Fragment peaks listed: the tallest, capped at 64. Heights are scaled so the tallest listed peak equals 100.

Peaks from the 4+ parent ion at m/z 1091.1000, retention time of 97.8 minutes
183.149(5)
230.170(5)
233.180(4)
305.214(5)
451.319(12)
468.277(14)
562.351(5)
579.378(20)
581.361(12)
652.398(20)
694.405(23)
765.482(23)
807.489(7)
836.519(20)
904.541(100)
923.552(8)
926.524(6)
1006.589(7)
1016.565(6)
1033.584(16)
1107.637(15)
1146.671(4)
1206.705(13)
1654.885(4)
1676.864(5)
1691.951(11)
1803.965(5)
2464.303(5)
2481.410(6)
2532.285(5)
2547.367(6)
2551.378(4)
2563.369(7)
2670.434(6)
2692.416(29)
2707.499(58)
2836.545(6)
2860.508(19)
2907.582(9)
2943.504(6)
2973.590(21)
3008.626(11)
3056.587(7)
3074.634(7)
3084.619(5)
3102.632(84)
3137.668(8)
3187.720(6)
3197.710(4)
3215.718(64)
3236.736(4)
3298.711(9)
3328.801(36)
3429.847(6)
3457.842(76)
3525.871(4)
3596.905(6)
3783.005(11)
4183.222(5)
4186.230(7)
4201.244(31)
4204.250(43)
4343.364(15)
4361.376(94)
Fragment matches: none made
Candidate: no confident match

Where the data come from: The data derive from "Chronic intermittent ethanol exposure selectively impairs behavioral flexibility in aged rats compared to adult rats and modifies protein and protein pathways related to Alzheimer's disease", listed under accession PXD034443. Sampled organism(s): Rattus norvegicus. Recorded for this sample: material: hippocampus; time: aged (70 weeks old at start); tmt mix: ethanol gavage and water gavage rats; fraction: 21. The digest was prepared with trypsin. The peptides were measured on Q Exactive HF.